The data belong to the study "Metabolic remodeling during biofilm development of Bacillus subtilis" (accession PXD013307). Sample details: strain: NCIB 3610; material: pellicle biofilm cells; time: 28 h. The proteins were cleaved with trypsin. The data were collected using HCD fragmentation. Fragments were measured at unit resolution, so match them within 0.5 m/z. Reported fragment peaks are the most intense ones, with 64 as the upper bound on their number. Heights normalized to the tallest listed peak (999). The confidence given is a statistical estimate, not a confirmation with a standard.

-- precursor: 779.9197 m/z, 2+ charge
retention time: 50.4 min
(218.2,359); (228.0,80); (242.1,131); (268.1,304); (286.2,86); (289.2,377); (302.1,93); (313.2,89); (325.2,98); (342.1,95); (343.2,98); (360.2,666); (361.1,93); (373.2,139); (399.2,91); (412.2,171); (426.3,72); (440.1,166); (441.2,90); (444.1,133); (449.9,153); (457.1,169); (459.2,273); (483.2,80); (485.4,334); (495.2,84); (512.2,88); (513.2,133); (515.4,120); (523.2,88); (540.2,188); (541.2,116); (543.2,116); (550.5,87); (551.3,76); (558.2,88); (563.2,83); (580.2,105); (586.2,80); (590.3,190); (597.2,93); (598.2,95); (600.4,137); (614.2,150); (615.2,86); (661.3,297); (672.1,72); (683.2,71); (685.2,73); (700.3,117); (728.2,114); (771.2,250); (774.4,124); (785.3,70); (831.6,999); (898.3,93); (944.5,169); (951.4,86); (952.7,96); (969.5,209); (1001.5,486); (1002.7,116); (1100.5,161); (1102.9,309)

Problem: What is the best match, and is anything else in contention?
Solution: PTSGNTGIGLAMVAAAK
Reliability: firm, 99%
Also possible: none in contention

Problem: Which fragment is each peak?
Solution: 218.2 y2, 268.1 b3-H2O, 286.2 b3, 289.2 y3, 325.2 b4-H2O, 342.1 y4-H2O, 343.2 b4, 360.2 y4, 361.1 y4 isotope, 440.1 b5-NH3, 457.1 b5, 459.2 y5, 540.2 b6-H2O, 558.2 b6, 590.3 y6, 597.2 b7-H2O, 598.2 b7-NH3, 615.2 b7, 661.3 y7, 672.1 y15-H2O 2+, 728.2 b8, 771.2 p-H2O 2+, 774.4 y8, 785.3 b9, 831.6 y9, 944.5 y10, 951.4 b11-H2O, 969.5 b11, 1001.5 y11, 1002.7 y11 isotope, 1100.5 b12